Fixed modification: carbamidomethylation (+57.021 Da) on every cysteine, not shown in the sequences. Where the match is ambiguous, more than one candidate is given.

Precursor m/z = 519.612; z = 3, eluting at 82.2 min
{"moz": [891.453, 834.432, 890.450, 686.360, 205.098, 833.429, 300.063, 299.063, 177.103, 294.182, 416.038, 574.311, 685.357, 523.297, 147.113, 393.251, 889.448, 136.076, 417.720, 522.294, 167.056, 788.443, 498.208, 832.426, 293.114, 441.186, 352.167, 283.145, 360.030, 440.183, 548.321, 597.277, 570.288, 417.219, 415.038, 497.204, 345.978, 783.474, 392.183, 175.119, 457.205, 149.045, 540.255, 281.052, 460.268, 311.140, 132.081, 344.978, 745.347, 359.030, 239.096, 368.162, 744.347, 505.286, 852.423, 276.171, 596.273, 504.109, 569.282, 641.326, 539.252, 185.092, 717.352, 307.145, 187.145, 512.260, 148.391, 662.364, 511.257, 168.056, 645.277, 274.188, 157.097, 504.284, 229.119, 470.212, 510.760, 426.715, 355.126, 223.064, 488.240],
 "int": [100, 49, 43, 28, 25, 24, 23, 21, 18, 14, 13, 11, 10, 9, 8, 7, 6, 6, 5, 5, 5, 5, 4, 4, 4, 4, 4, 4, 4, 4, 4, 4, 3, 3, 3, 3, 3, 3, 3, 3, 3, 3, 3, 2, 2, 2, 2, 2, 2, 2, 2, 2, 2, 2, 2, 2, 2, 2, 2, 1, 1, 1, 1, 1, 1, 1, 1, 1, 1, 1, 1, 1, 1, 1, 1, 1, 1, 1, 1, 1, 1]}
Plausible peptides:
1. SPSNALAQTLNWVR | 90%
Chemical formula: C68H109N21O21; Share of listed intensity explained: 7%; Backbone bonds with an ion: 9 of 13; Precursor neutral mass: 1555.814 Da
Assigned peaks: 574.311 (y4), 788.443 (y6), 440.183 (b5-NH3), 570.288 (b6), 175.119 (y1), 457.205 (b5), 460.268 (y3), 368.162 (b4-H2O), 852.423 (b9-H2O), 641.326 (b7), 185.092 (b2), 274.188 (y2), 157.097 (a2)
Likely interfering peptide: FGFYEVFK, 2+, precursor 518.76. Ions: 147.113 (y1), 205.098 (b2), 294.182 (y2), 352.167 (b3), 393.251 (y3), 522.294 (y4), 685.357 (y5), 832.426 (y6), 889.448 (y7)

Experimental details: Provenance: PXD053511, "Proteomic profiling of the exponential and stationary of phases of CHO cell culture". Sample organism: Cricetulus griseus. Sample conditions: strain: CHO-K1GS (non-antibody producing); material: cell pellet; medium: CD FortiCHO with 4 mM L-glutamine; treatment: cycloheximide before harvest; dose: 100 µg/ml for 5 min; time: 96 h (exponential phase). Enzyme used for proteolysis: trypsin. Fragment spectra were generated by HCD and measured on Orbitrap Eclipse.